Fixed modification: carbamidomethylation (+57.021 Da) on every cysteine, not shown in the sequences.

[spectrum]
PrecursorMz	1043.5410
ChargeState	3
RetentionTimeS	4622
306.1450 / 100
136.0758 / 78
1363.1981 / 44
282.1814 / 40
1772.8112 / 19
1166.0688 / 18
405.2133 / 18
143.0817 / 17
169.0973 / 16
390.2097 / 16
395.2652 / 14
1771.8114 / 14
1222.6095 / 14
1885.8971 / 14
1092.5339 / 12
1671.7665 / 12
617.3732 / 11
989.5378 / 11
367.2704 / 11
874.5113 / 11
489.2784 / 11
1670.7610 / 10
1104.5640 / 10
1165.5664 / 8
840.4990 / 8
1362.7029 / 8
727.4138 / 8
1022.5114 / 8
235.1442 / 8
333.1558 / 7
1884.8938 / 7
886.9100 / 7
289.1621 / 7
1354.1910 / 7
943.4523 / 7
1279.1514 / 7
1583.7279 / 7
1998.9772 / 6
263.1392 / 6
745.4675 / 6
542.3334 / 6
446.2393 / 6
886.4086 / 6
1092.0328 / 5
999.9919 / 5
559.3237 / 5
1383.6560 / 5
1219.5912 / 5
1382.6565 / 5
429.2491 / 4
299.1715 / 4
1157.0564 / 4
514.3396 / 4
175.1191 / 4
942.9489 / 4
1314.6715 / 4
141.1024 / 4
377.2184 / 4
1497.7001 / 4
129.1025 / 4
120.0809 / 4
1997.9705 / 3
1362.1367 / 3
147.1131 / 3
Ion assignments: 175.1191 = y1 +R; 289.1621 = y3 +GG; 390.2097 = y4 +T; 489.2784 = y5 +V; 617.3732 = y6 +K; 745.4675 = y7 +K; 874.5113 = y8 +E; 989.5378 = y9 +D; 1104.5640 = y10 +D; 1219.5912 = y11 +D; 1382.6565 = y12 +Y; 1583.7279 = y14 +SN; 1670.7610 = y15 +S; 1771.8114 = y16 +T; 886.4086 = y16 2+; 1884.8938 = y17 +L; 942.9489 = y17 2+; 1997.9705 = y18 +L; 1092.0328 = y20 2+ +GQ; 1165.5664 = y21 2+ +F; 1362.7029 = y25 2+; 143.0817 = b1 +(carb)-V; 306.1450 = b2 +Y; 405.2133 = b3 +V; 429.2491 = y8-NH3 2+; 1157.0564 = y21-NH3 2+; 1354.1910 = y25-NH3 2+; 377.2184 = a3; 141.1024 = int PA-CO; 169.0973 = int PA; 235.1442 = int YV-CO; 263.1392 = int YV; 282.1814 = int PAL; 299.1715 = int GQL; 333.1558 = int FGQ; 395.2652 = int PALI; 446.2393 = int IFGQ; 542.3334 = int PALIF; 120.0809 = F immonium; 136.0758 = Y immonium; 886.9100 = y16 2+ iso1; 943.4523 = y17 2+ iso1; 1092.5339 = y20 2+ iso1; 1166.0688 = y21 2+ iso1; 1383.6560 = y12 iso1; 1671.7665 = y15 iso1; 1772.8112 = y16 iso1; 1885.8971 = y17 iso1; 1998.9772 = y18 iso1
Best match: (carb)-VYVPALIFGQLLTSSNYDDDEKKVTGGR (0.99)
Modifications: carbamylation on the N-terminus; Calculated mass: 3127.5826 Da; Neutral mass: 3127.601 Da

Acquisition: The sample comes from Homo sapiens. Conditions of this sample: clinical group: histologically normal; time: adult; material: natural killer cells; extract: basic reversed-phase peptide fractionation; method: basic reversed-phase fractionation, LTQ Orbitrap Elite; fraction: 16. The protease here was trypsin. Acquired with HCD fragmentation.